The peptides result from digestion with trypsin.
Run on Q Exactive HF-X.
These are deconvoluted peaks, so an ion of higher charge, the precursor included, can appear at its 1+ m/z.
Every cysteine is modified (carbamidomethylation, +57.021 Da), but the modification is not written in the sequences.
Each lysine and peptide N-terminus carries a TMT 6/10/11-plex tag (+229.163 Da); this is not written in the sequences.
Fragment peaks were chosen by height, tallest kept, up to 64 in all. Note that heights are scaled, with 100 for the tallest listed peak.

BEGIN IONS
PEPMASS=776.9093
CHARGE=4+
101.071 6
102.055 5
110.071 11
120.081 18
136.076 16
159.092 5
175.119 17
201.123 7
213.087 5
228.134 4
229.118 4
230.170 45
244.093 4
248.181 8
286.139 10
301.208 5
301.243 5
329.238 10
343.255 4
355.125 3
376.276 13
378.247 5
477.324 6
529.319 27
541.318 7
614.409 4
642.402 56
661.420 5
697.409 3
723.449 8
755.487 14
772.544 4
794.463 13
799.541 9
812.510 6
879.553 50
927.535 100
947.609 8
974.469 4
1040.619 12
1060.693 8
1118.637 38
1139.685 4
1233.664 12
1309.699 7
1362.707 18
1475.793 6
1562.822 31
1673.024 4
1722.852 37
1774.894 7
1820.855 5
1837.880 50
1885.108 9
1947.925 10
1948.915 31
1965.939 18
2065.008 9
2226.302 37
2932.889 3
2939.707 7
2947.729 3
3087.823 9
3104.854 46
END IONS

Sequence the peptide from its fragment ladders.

Precursor m/z = 776.9093, charge = 4+, neutral mass = 3103.608 Da.

y series (read from the C-terminus; start 19.018, water plus a proton):
y1 175.119: +156.101 = R
y3 661.420: +486.301 = perhaps E + K(+229.16) (order unknown)
y 1118.637: +457.217 = a gap of unknown composition
y 1233.664: +115.027 = D
y 1362.707: +129.043 = E
y 1475.793: +113.086 = L/I
y 1562.822: +87.029 = S
y 1722.852: +160.030 = C(+57.02)
y 1837.880: +115.028 = maybe D
y 1965.939: +128.059 = Q
y 2065.008: +99.069 = V
What is left from the last y ion to MH+: 1039.61 = a gap of unknown composition

Take a proton (1.007) as the start and read the b series from the N-terminus:
b1 301.208: +300.201 = A with the terminal +229.16
b3 529.319: +228.111 = perhaps D + L/I, or E + V, or M + P (order unknown)
b4 642.402: +113.083 = L/I
b5 755.487: +113.085 = L/I
b6 812.510: +57.023 = G
b7 927.535: +115.025 = D
b8 1040.619: +113.084 = L/I
b9 1139.685: +99.066 = V

Putting the steps together: A[228.111 Da]LLGDLVQ[115.028 Da]CSLED[457.217 Da][486.301 Da]R. This is not a full sequence. Any L could be I.

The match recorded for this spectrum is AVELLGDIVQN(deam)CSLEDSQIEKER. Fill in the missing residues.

228.111 = VE (calculated 228.111)
115.028 = N(deam) (calculated 115.027)
457.217 = SQIE (calculated 457.217)
486.301 = K(tmt)E (calculated 486.300)
The peptide's calculated mass is 3103.611 Da.

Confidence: very high, 99%
Identified fragments: 927.535 -> b7; 642.402 -> b4; 1837.880 -> y13; 230.170 -> whole tag; 1118.637 -> y7; 1722.852 -> y12; 1948.915 -> y14-NH3; 1562.822 -> y11; 529.319 -> b3; 1965.939 -> y14; 1362.707 -> y9; 175.119 -> y1; 755.487 -> b5; 1040.619 -> b8; 1233.664 -> y8; 1947.925 -> y14-H2O; 286.139 -> int(LGD); 2065.008 -> y15; 201.123 -> int(SL); 101.071 -> Imm-Q; 1475.793 -> y10; 812.510 -> b6; 1820.855 -> y13-NH3; 661.420 -> y3; 102.055 -> Imm-E; 301.208 -> b1; 244.093 -> int(QN(deam)); 974.469 -> y14-H2O++; 228.134 -> int(VQ); 229.118 -> int(VE); 614.409 -> a4; 1139.685 -> b9